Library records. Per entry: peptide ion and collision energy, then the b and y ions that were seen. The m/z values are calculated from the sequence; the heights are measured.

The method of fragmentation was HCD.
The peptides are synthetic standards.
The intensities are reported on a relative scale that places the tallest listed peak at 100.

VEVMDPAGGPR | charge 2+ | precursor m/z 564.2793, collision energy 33
175.119 Th / 3.00 [y(1)]
229.118 Th / 77.98 [b(2)]
272.172 Th / 1.00 [y(2)]
277.656 Th / 7.00 [y(6)++]
328.187 Th / 17.00 [b(3)]
329.193 Th / 3.00 [y(3)]
335.169 Th / 2.00 [y(7)++]
386.215 Th / 4.00 [y(4)]
457.252 Th / 3.00 [y(5)]
554.305 Th / 100.00 [y(6)]
669.331 Th / 27.00 [y(7)]
800.372 Th / 36.01 [y(8)]
899.440 Th / 40.99 [y(9)]
1028.483 Th / 5.00 [y(10)]

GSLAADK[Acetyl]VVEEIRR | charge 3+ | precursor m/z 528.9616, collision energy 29
145.061 Th / 2.00 [b(2)]
175.119 Th / 2.00 [y(1)]
258.145 Th / 4.00 [b(3)]
329.182 Th / 2.00 [b(4)]
401.233 Th / 1.00 [y(6)++]
450.767 Th / 2.00 [y(7)++]
535.819 Th / 12.00 [y(8)++]
593.333 Th / 18.01 [y(9)++]
628.852 Th / 64.99 [y(10)++]
664.370 Th / 100.00 [y(11)++]
720.912 Th / 22.00 [y(12)++]
784.420 Th / 2.00 [b(8)]

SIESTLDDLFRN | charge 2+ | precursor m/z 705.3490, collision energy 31
133.061 Th / 5.00 [y(1)]
201.123 Th / 100.00 [b(2)]
289.162 Th / 26.00 [y(2)]
330.166 Th / 38.99 [b(3)]
417.198 Th / 9.00 [b(4)]
436.230 Th / 28.00 [y(3)]
446.730 Th / 2.00 [y(7)++]
497.254 Th / 1.00 [y(8)++]
518.246 Th / 3.00 [b(5)]
549.314 Th / 27.00 [y(4)]
605.291 Th / 3.00 [y(10)++]
664.341 Th / 36.01 [y(5)]
779.368 Th / 83.98 [y(6)]
892.452 Th / 56.01 [y(7)]
993.500 Th / 37.99 [y(8)]
1080.532 Th / 73.00 [y(9)]
1209.575 Th / 71.00 [y(10)]
1277.637 Th / 2.00 [b(11)]

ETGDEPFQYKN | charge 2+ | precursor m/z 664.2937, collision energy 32
133.061 Th / 17.00 [y(1)]
231.098 Th / 13.00 [b(2)]
261.156 Th / 43.99 [y(2)]
398.703 Th / 11.00 [y(6)++]
403.146 Th / 8.00 [b(4)]
424.219 Th / 39.99 [y(3)]
552.278 Th / 22.00 [y(4)]
699.346 Th / 14.00 [y(5)]
796.399 Th / 100.00 [y(6)]
925.441 Th / 13.00 [y(7)]
1040.468 Th / 13.00 [y(8)]
1097.490 Th / 29.00 [y(9)]

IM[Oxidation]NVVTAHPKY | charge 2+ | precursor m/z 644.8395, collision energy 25
182.081 Th / 31.01 [y(1)]
261.127 Th / 75.00 [b(2)]
310.176 Th / 18.99 [y(2)]
375.170 Th / 32.01 [b(3)]
407.229 Th / 62.99 [y(3)]
408.224 Th / 12.00 [y(7)++]
474.238 Th / 50.98 [b(4)]
544.288 Th / 16.00 [y(4)]
573.307 Th / 10.00 [b(5)]
588.298 Th / 37.01 [y(10)++]
716.373 Th / 49.00 [y(6)]
745.391 Th / 10.00 [b(7)]
815.441 Th / 100.00 [y(7)]
882.450 Th / 27.00 [b(8)]
914.509 Th / 16.00 [y(8)]
1028.552 Th / 93.02 [y(9)]

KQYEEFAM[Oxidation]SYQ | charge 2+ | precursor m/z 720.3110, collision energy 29
147.076 Th / 100.00 [y(1)]
257.161 Th / 4.00 [b(2)]
310.140 Th / 36.01 [y(2)]
397.172 Th / 9.00 [y(3)]
413.193 Th / 1.00 [b(6)++]
420.224 Th / 7.00 [b(3)]
448.711 Th / 7.00 [b(7)++]
522.229 Th / 11.00 [b(8)++]
544.207 Th / 6.00 [y(4)]
549.267 Th / 9.00 [b(4)]
565.745 Th / 5.00 [b(9)++]
615.244 Th / 7.00 [y(5)]
678.309 Th / 15.00 [b(5)]
762.313 Th / 2.00 [y(6)]
825.378 Th / 18.01 [b(6)]
891.355 Th / 2.00 [y(7)]
896.415 Th / 32.01 [b(7)]
1043.450 Th / 18.01 [b(8)]
1130.482 Th / 22.00 [b(9)]
1293.546 Th / 11.00 [b(10)]

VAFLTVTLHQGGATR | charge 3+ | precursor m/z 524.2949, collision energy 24
171.113 Th / 30.00 [b(2)]
175.119 Th / 1.00 [y(1)]
318.181 Th / 18.99 [b(3)]
363.686 Th / 4.00 [y(7)++]
420.228 Th / 8.00 [y(8)++]
431.265 Th / 4.00 [b(4)]
461.247 Th / 5.00 [y(5)]
470.752 Th / 17.00 [y(9)++]
520.286 Th / 23.00 [y(10)++]
532.313 Th / 1.00 [b(5)]
570.810 Th / 99.02 [y(11)++]
589.305 Th / 6.00 [y(6)]
627.352 Th / 50.00 [y(12)++]
700.886 Th / 100.00 [y(13)++]
726.364 Th / 9.00 [y(7)]
736.404 Th / 34.01 [y(14)++]
839.448 Th / 3.00 [y(8)]
940.496 Th / 5.00 [y(9)]
1039.564 Th / 1.00 [y(10)]
1140.612 Th / 1.00 [y(11)]

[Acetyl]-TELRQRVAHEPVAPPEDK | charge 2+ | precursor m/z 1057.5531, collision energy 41
147.113 Th / 10.00 [y(1)]
262.140 Th / 26.00 [y(2)]
273.108 Th / 3.00 [b(2)]
386.192 Th / 5.00 [b(3)]
391.182 Th / 6.00 [y(3)]
488.235 Th / 52.98 [y(4)]
542.293 Th / 10.00 [b(4)]
585.288 Th / 100.00 [y(5)]
631.834 Th / 23.00 [b(10)++]
656.325 Th / 15.00 [y(6)]
680.360 Th / 16.00 [b(11)++]
729.894 Th / 13.00 [b(12)++]
765.413 Th / 7.00 [b(13)++]
813.939 Th / 3.00 [b(14)++]
826.453 Th / 3.00 [b(6)]
852.446 Th / 4.00 [y(8)]
926.987 Th / 3.00 [b(16)++]
984.500 Th / 9.00 [b(17)++]
996.559 Th / 3.00 [b(8)]
1133.617 Th / 2.00 [b(9)]
1262.660 Th / 3.00 [b(10)]
1458.781 Th / 3.00 [b(12)]

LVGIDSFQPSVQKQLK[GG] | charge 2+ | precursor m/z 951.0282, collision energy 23
213.160 Th / 3.00 [b(2)]
261.156 Th / 34.01 [y(1)]
270.181 Th / 7.00 [b(3)]
374.240 Th / 14.00 [y(2)]
383.265 Th / 5.00 [b(4)]
498.292 Th / 9.00 [b(5)]
502.298 Th / 4.00 [y(3)]
585.324 Th / 4.00 [b(6)]
630.393 Th / 12.00 [y(4)]
702.386 Th / 3.00 [y(11)++]
732.393 Th / 6.00 [b(7)]
758.452 Th / 14.00 [y(5)]
759.899 Th / 9.00 [y(12)++]
764.412 Th / 3.00 [b(14)++]
816.441 Th / 4.00 [y(13)++]
820.954 Th / 7.00 [b(15)++]
844.952 Th / 50.00 [y(14)++]
857.520 Th / 3.00 [y(6)]
860.451 Th / 35.01 [b(8)]
894.486 Th / 17.00 [y(15)++]
944.552 Th / 3.00 [y(7)]
1041.605 Th / 100.00 [y(8)]
1143.604 Th / 7.00 [b(11)]
1169.664 Th / 12.00 [y(9)]
1271.663 Th / 5.00 [b(12)]
1316.732 Th / 5.00 [y(10)]
1399.758 Th / 3.00 [b(13)]
1403.764 Th / 10.00 [y(11)]
1518.791 Th / 12.00 [y(12)]
1527.817 Th / 9.00 [b(14)]
1640.901 Th / 12.00 [b(15)]
1688.897 Th / 3.00 [y(14)]

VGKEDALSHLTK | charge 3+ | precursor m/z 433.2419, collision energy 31
147.113 Th / 46.00 [y(1)]
157.097 Th / 18.01 [b(2)]
248.160 Th / 58.01 [y(2)]
249.655 Th / 31.01 [y(4)++]
265.134 Th / 5.00 [b(5)++]
285.192 Th / 6.00 [b(3)]
293.171 Th / 31.01 [y(5)++]
300.653 Th / 6.00 [b(6)++]
349.713 Th / 15.00 [y(6)++]
361.245 Th / 50.00 [y(3)]
385.232 Th / 15.00 [y(7)++]
400.711 Th / 2.00 [b(8)++]
414.235 Th / 12.00 [b(4)]
442.745 Th / 11.00 [y(8)++]
469.241 Th / 16.00 [b(9)++]
498.303 Th / 24.00 [y(4)]
507.267 Th / 16.00 [y(9)++]
525.783 Th / 5.00 [b(10)++]
529.262 Th / 14.00 [b(5)]
571.314 Th / 21.00 [y(10)++]
576.306 Th / 6.00 [b(11)++]
585.336 Th / 100.00 [y(5)]
599.825 Th / 85.01 [y(11)++]
698.420 Th / 22.00 [y(6)]
713.383 Th / 6.00 [b(7)]
769.457 Th / 16.00 [y(7)]
800.415 Th / 6.00 [b(8)]
884.484 Th / 21.00 [y(8)]
937.474 Th / 2.00 [b(9)]
1013.526 Th / 31.01 [y(9)]